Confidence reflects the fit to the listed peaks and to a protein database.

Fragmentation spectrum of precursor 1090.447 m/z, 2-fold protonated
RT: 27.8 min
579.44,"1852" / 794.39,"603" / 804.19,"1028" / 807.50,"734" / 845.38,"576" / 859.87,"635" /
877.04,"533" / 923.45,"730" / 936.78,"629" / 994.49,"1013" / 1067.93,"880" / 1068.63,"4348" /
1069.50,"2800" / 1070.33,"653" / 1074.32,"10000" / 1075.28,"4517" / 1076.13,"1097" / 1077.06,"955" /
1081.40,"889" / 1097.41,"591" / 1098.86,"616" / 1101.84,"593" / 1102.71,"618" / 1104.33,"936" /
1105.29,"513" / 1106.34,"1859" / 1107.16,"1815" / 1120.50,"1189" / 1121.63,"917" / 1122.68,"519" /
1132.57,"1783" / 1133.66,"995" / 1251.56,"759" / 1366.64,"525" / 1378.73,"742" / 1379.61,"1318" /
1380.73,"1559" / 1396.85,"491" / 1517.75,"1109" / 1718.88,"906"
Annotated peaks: 794.39 [y7+], 923.45 [y8+ +E], 994.49 [y9+ +A], 1251.56 [y12+ +GSI], 1366.64 [y13+ +D], 1517.75 [b13+], 1081.40 [precursor-H2O++]
Peptide candidates:
1) MNYYNQDGSIAEMC(+57.02)GN(+0.98)GVR	80%

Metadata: Organism of origin: Eubacterium limosum. Experimental condition: strain: ATCC 8486; material: cells; medium: defined medium with 50 mM proline betaine; treatment: growth substrate proline betaine. The peptides result from digestion with trypsin. The mass spectrometer was Orbitrap Fusion. The fragment scans are low resolution (about ±0.5 m/z).